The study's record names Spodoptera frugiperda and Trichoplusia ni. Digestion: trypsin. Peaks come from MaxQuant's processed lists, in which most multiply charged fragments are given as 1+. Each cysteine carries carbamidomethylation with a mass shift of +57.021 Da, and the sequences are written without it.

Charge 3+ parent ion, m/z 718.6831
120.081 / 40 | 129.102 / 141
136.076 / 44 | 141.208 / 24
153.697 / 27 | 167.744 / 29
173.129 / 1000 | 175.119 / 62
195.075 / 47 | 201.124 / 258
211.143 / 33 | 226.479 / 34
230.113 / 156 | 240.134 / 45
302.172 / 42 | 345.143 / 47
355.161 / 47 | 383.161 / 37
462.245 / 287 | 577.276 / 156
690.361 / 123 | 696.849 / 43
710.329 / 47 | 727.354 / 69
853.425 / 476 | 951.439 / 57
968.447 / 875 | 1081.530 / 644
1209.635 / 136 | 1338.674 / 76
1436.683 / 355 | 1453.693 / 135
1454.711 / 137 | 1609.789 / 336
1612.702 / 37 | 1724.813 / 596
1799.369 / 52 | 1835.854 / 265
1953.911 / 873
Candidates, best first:
1) SITQDGVDEKIDYLDTWR (confidence 0.99)
Elemental formula: C94H144N24O34
Precursor mass error: -0.1 ppm
Matched intensity: 89%
Bonds covered: 14 of 17
Taxon: Trichoplusia ni
Observed mass: 2153.027 Da
Termini: one end was not made by the enzyme
What each peak is: 175.119 y(1) +R | 462.245 y(3) +TW | 577.276 y(4) +D | 690.361 y(5) +L | 853.425 y(6) +Y | 968.447 y(7) +D | 1081.530 y(8) +I | 1209.635 y(9) +K | 1338.674 y(10) +E | 1453.693 y(11) +D | 727.354 y(11)²⁺ | 1609.789 y(13) +GV | 1724.813 y(14) +D | 1953.911 y(16) +TQ | 201.124 b(2) +SI | 302.172 b(3) +T | 1436.683 y(11)-NH3 | 1835.854 y(15)-NH3 | 173.129 a(2) | 230.113 internal TQ | 345.143 internal TQD | 136.076 immonium Y